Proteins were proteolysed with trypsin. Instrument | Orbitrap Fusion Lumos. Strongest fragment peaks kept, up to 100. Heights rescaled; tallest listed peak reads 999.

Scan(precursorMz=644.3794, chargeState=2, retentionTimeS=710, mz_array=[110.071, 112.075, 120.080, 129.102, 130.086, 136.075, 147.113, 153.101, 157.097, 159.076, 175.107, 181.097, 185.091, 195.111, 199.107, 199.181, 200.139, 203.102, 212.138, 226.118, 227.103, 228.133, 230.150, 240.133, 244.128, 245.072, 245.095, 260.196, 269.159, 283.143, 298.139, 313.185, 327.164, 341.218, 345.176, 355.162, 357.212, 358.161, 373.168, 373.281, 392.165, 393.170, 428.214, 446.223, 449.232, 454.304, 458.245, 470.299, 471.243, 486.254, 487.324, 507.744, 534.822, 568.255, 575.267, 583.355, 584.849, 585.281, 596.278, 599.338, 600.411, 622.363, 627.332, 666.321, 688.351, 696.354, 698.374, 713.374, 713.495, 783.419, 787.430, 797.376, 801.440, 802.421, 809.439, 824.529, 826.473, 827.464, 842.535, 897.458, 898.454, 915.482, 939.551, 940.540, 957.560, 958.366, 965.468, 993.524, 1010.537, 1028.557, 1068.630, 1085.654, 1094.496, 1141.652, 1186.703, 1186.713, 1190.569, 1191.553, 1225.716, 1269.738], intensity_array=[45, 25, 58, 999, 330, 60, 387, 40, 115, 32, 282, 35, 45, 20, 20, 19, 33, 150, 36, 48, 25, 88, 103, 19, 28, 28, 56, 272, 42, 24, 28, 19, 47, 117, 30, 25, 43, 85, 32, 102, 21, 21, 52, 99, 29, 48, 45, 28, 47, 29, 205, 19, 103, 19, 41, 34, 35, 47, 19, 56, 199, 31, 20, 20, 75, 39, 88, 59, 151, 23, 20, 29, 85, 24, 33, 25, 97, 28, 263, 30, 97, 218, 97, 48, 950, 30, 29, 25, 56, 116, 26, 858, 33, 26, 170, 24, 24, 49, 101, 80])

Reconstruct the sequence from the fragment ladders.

With a charge of 2+, the precursor at m/z 644.3794 amounts to 1286.744 Da as a neutral molecule.

y ions, from the C-terminus, starting at water plus a proton (19.018):
y1 147.113: +128.095 = K
y2 260.196: +113.083 = L/I
y3 373.281: +113.085 = L/I
y4 487.324: +114.043 = N
y5 600.411: +113.087 = L/I
y6 713.495: +113.084 = L/I
y7 842.535: +129.040 = E
y8 957.560: +115.025 = D
y9 1085.654: +128.094 = K
y10 1186.703: +101.049 = T
Last y ion to whole peptide (MH+): 101.05 = T

b fragments, read from the N-terminus, starting with one proton (1.007):
b2 203.102: +202.095 = tentatively A + M, or T + T, order unknown
b4 446.223: +243.121 = tentatively D + K, or R + S, order unknown
b5 575.267: +129.044 = E
b6 688.351: +113.084 = L/I
b7 801.440: +113.089 = L/I
b8 915.482: +114.042 = N
b9 1028.557: +113.075 = L/I
b10 1141.652: +113.095 = L/I
Final b -> MH+ less water: 128.09 = K

Answer: the peptide is TTKDELLNLLK, with calculated mass 1286.745 Da. The mass differences alone cannot distinguish L from I.

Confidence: confident
Assignments:
129.102  y1-H2O
957.560  y8
1085.654  y9
147.113  y1
130.086  y1-NH3
175.107  a2
260.196  y2
842.535  y7
915.482  b8
487.324  y4
600.411  y5
1186.703  y10
713.495  y6
203.102  b2
341.218  internal-LLN
1028.557  b9
534.822  y9-NH3^2+
230.150  internal-TK
373.281  y3
446.223  b4
939.551  y8-H2O
898.454  b8-NH3
228.133  internal-LN
358.161  internal-DEL
801.440  b7
688.351  b6
428.214  b4-H2O
940.540  y8-NH3
454.304  internal-LLNL
471.243  internal-DELL
327.164  internal-TKD-H2O
458.245  b8^2+
185.091  b2-H2O
575.267  b5
212.138  internal-TK-H2O
584.849  y10-H2O^2+
200.139  internal-LN-CO
345.176  internal-TKD
897.458  b8-H2O
486.254  internal-KDEL
449.232  b8-H2O^2+
470.299  y4-NH3
244.128  internal-KD
1068.630  y9-NH3
1141.652  b10
824.529  y7-H2O
783.419  b7-H2O
313.185  b3-H2O